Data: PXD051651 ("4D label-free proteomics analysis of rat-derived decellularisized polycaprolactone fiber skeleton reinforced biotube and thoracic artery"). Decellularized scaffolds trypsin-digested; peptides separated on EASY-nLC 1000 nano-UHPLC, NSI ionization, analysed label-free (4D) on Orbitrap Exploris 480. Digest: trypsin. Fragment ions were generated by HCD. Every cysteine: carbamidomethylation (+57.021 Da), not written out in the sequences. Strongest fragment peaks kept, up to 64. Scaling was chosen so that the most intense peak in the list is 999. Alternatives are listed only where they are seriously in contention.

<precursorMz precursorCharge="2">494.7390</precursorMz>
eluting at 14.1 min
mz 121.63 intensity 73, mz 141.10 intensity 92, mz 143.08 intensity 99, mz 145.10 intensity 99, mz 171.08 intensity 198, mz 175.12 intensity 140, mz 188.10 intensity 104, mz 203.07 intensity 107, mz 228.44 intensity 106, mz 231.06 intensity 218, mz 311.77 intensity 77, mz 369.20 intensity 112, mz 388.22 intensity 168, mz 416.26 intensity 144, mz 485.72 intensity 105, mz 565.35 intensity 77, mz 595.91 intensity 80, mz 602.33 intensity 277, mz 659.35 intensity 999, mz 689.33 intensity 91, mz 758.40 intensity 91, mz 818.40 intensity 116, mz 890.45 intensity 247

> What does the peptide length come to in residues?
Length: 10 residues.

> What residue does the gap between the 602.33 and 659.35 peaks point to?
The two peaks differ by 57.02; this matches glycine (G), residue mass 57.02.

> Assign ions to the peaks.
y1 (175.12), a2 (203.07), b2 (231.06), y4 (416.26), y6 (602.33), y7 (659.35)

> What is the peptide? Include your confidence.
DDVGGEALGR (99%)

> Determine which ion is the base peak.
m/z 659.35 corresponds to y7, i.e. the last 7 residues (GGEALGR), charge 1+.

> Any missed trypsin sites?
Missed sites: 0.

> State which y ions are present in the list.
y1, y4, y6 and y7.